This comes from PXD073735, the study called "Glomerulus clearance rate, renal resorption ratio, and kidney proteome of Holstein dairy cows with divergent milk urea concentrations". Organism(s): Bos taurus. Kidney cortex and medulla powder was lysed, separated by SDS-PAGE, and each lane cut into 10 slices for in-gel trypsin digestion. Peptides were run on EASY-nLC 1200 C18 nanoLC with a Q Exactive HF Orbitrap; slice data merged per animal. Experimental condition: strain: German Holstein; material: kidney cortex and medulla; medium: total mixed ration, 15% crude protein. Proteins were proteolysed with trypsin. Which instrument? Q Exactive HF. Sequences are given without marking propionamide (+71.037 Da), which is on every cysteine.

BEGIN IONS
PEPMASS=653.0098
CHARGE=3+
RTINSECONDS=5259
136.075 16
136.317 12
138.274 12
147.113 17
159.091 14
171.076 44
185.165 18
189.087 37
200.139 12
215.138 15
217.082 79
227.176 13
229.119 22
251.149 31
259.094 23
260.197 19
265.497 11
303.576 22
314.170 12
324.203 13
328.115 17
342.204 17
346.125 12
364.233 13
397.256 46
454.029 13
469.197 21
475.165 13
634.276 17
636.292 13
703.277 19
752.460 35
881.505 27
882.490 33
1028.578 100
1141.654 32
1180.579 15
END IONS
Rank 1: TDEELDLIFEELLHIK [99%]
Modified residues: none | Monoisotopic mass: 1956.0092 Da | Explained intensity: 65% | Backbone bonds with an ion: 11 of 15 | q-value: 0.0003 | Protein: Rap guanine nucleotide exchange factor 3 (RAPGEF3, A0AAA9STU5) | Location: 289-304 | Taxon: Bos taurus | Precursor neutral mass: 1956.008 Da
Assignments:
| m/z | ion |
|---|---|
| 1028.578 | y8 |
| 217.082 | b2 |
| 397.256 | y3 |
| 189.087 | a2 |
| 752.460 | y6 |
| 1141.654 | y9 |
| 251.149 | int. LH |
| 881.505 | y7 |
| 259.094 | int. EE |
| 229.119 | int. LD |
| 703.277 | b6 |
| 260.197 | y2 |
| 147.113 | y1 |
| 342.204 | int. LDL |
| 328.115 | b3-H2O |
| 475.165 | b4 |
| 364.233 | int. LLH |
| 227.176 | int. LI |
| 346.125 | b3 |